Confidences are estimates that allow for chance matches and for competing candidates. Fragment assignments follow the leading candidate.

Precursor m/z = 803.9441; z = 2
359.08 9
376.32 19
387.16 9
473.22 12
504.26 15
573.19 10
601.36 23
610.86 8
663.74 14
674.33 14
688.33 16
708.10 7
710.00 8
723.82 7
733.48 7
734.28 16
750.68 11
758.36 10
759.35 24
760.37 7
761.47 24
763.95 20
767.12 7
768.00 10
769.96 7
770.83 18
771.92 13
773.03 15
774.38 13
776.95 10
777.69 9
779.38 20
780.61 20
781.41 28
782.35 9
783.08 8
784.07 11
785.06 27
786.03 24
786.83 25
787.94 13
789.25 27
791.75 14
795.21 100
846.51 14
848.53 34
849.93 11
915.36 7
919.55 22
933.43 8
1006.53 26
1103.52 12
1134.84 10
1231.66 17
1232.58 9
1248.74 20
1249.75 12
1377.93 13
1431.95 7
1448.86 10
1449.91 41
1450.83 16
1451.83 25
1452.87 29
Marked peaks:
| m/z | ion |
|---|---|
| 795.21 | p-H2O²⁺ |
| 848.53 | y_5 |
| 1006.53 | y_7 |
| 759.35 | b_5 |
| 761.47 | y_4 |
| 601.36 | b_3 |
| 919.55 | y_6 |
| 1248.74 | y_9 |
| 376.32 | y_1 |
| 1231.66 | b_9 |
| 688.33 | b_4 |
| 504.26 | y_2 |
| 674.33 | y_3 |
| 846.51 | b_6 |
| 473.22 | b_2 |
| 1103.52 | b_8 |
| 1249.75 | y_9 M+1 |
| 359.08 | b_1 |
| 1232.58 | b_9 M+1 |
| 933.43 | b_7 |
| 915.36 | b_7-H2O |
| 760.37 | b_5 M+1 |
Best hit: (+229.16)-ENQSASSK(+42.01)QK(+229.16)
Reliability: 99%
Molecular formula: C61[13C]8H117N17[15N]2O24
Mass error: +0.5 ppm
Share of listed intensity explained: 42%
Protein: MBT domain-containing protein 1 (MBTD1, Q05BQ5)
Taxon: Homo sapiens
Precursor neutral mass: 1605.874 Da
Residues whose order the peaks leave open: none

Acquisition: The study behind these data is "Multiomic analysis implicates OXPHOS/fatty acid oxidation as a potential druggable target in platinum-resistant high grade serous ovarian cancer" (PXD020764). Sample: Homo sapiens. Sample conditions: material: cells; health: high grade serous ovarian cancer; extract: acetyl-lysine peptide enrichment (acetylome); multiplexed conditions: cell line pairs (platinum-sensitive and resistant), carboplatin 8 h, 24 h or vehicle, plus bridge channel. Cleavage enzyme: trypsin. MS/MS on Orbitrap Fusion, fragmentation by CID. Fragment m/z values are accurate only to about 0.5.